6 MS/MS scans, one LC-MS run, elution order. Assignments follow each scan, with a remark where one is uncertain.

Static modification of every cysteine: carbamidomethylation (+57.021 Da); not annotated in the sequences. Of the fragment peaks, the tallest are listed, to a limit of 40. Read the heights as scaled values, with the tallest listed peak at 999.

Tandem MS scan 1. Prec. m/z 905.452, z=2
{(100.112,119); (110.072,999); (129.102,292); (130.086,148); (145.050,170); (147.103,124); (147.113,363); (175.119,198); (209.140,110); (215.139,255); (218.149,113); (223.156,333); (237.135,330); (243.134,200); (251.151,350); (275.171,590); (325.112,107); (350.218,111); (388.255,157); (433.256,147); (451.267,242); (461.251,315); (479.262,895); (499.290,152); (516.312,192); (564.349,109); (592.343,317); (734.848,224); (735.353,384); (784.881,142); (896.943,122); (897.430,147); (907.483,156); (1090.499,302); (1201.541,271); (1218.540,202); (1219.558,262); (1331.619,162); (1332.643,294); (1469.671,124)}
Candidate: EIVHIQGGQCGN[Deamidated]QIGAK
Estimated confidence: 85%
Other contenders: EIVHIQGGQ[Deamidated]CGNQIGAK (10%)
Modifications: deamidation on N12
Theoretical neutral mass: 1808.8839 Da
Intensity explained: 78%
Protein: Tubulin beta-1/beta-2 chain (TUBB1, P04690)
Residues: 3-19
Precursor neutral mass: 1808.889 Da
Order taken from the database: E1-I2, G7-N12
Peak labels for the leading candidate: 110.07: immonium H, 129.10: y1-18, 130.09: y1-17, 147.11: y1, 209.14: int. VH-28, 215.14: a2, 218.15: y2, 223.16: int. HI-28, 237.14: int. VH, 243.13: b2, 251.15: int. HI, 275.17: y3, 350.22: int. IVH, 388.26: y4, 451.27: a4, 461.25: b4-18, 479.26: b4, 499.29: y5-17, 516.31: y5, 564.35: a5, 592.34: b5, 734.85: y14^2+, 735.35: y14^2+ 13C, 896.94: prec-17^2+, 1090.50: y11, 1218.54: y12, 1331.62: y13

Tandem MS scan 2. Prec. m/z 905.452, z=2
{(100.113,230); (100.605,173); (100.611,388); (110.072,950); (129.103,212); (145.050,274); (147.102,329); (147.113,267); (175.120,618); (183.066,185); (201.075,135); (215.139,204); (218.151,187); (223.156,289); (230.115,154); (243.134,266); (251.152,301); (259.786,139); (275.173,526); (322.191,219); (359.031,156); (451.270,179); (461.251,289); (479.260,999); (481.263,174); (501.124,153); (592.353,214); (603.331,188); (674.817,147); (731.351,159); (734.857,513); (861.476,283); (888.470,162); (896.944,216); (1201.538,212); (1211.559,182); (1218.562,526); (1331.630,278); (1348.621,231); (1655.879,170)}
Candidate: EIVHIQGGQCGN[Deamidated]QIGAK
Estimated confidence: 45%
Other contenders: EIVHIQGGQ[Deamidated]CGNQIGAK (20%); EIVHIQGGQCGNQ[Deamidated]IGAK (15%); EIVHIQ[Deamidated]GGQCGNQIGAK (5%)
Protein: Tubulin beta-1/beta-2 chain (TUBB1, P04690)
Residues: 3-19
Precursor neutral mass: 1808.889 Da
Peak labels for the leading candidate: 110.07: immonium H, 129.10: y1-18, 147.11: y1, 215.14: a2, 218.15: y2, 223.16: int. HI-28, 243.13: b2, 251.15: int. HI, 275.17: y3, 451.27: a4, 461.25: b4-18, 479.26: b4, 592.35: b5, 734.86: y14^2+, 896.94: prec-17^2+, 1201.54: y12-17, 1218.56: y12, 1331.63: y13

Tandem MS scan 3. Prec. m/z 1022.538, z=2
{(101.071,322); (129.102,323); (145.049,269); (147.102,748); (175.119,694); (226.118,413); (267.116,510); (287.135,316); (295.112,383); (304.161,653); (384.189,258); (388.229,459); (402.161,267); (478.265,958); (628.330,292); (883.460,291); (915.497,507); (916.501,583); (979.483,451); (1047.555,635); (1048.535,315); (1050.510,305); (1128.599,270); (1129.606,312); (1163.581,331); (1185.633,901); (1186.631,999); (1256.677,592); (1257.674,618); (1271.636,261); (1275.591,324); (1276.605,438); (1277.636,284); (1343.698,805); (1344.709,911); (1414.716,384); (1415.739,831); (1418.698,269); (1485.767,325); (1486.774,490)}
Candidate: GVSVSGAAASAGGGVGSAAAAVAAAR via the M+1 peak
Estimated confidence: 90%
Other contenders: n/a
Modifications: none
Theoretical neutral mass: 2042.0505 Da
Intensity explained: 49%
Protein: Uncharacterized protein (CHLRE_14g630200v5, A0A2K3CYM6)
Residues: 499-524
Precursor neutral mass: 2043.061 Da (M+1 peak)
Order taken from the database: G1-A7, G13-V15, G16-V22
Peak labels: 129.10: a2, 175.12: y1, 226.12: b3-18, 287.14: int. SGAA, 388.23: y4, 915.50: y11, 916.50: y11 13C, 1128.60: y14, 1129.61: y14 13C, 1185.63: y15, 1186.63: y15 13C, 1256.68: y16, 1257.67: y16 13C, 1343.70: y17, 1344.71: y17 13C, 1485.77: y19, 1486.77: y19 13C

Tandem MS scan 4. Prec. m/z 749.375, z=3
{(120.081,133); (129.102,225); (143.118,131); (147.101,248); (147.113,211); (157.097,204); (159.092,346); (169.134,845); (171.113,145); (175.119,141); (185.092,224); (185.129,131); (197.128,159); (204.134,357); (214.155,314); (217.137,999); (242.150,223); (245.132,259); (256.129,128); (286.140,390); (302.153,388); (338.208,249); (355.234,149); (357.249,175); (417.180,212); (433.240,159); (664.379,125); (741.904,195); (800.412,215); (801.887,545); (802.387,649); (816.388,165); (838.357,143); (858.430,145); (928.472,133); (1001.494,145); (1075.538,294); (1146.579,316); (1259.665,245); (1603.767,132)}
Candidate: IMGLDLPSGGHLTHGYYTQGK via the M+1 peak
Estimated confidence: 90%
Other contenders: n/a
Modifications: none
Theoretical neutral mass: 2244.0997 Da
Intensity explained: 44%
Protein: Serine hydroxymethyltransferase (CHLRE_06g293950v5, A0A2K3DQH9)
Residues: 140-160
Precursor neutral mass: 2245.103 Da (M+1 peak)
Order taken from the database: I1-M2, L4-D5, P7-H14, G15-Y17, T18-Q19
Peak labels: 129.10: y1-18, 147.11: y1, 204.13: y2, 217.14: a2, 245.13: b2, 286.14: int. GLD, 302.15: b3, 417.18: int. MGLD, 433.24: y4, 801.89: y15^2+, 802.39: y15^2+ 13C, 816.39: y7, 858.43: y16^2+

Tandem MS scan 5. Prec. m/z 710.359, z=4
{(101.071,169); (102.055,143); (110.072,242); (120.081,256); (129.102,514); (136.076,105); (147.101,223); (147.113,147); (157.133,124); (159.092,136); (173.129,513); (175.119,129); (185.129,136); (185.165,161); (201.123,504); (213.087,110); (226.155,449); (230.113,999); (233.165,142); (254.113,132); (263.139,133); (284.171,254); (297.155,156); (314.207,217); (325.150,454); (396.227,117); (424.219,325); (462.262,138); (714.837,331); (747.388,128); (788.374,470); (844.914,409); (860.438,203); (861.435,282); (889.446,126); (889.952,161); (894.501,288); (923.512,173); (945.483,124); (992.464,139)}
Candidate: TVLVSWDEEGGGGGGGGRPEGVALSIDHK via the M+2 peak
Estimated confidence: 60%
Other contenders: n/a
Precursor neutral mass: 2837.407 Da (M+2 peak)
Peak labels: 102.06: immonium E, 110.07: immonium H, 129.10: y1-18, 147.11: y1, 159.09: immonium W, 173.13: a2, 201.12: b2, 284.17: y2, 314.21: b3, 889.45: y20^2+, 889.95: y20^2+ 13C

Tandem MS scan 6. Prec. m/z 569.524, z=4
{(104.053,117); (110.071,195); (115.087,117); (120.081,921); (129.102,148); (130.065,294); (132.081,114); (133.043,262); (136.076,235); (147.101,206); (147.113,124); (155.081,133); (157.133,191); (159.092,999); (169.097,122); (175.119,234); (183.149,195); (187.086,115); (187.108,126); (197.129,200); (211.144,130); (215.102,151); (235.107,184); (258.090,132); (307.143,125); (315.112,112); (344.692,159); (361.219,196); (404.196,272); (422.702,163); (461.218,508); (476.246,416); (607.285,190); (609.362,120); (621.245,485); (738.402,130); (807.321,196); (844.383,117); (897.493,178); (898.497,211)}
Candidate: EEHKPIVVDFTATWCGPCK via the M+1 peak
Estimated confidence: 90%
Other contenders: n/a
Modifications: only the fixed ones
Theoretical neutral mass: 2273.0609 Da
Intensity explained: 57%
Protein: Thioredoxin H-type (TRXH, P80028)
Residues: 23-41
Precursor neutral mass: 2274.067 Da (M+1 peak)
Order taken from the database: E1-T13
Peak labels: 110.07: immonium H, 120.08: immonium F, 129.10: y1-18, 133.04: immonium C(cam), 147.11: y1, 155.08: int. GP, 159.09: immonium W, 183.15: int. PI-28, 187.11: int. VD-28, 211.14: int. PI, 215.10: int. VD, 258.09: int. PC, 307.14: y2, 315.11: int. CGP, 404.20: y3, 461.22: y4, 621.25: y5, 807.32: y6

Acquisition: Sample species: Chlamydomonas reinhardtii. The sample: strain: 21gr (CC-1690, mt+); genotype: wild type; material: cilia. Protein digestion was performed with trypsin. Instrument: Q Exactive HF; fragmentation: HCD.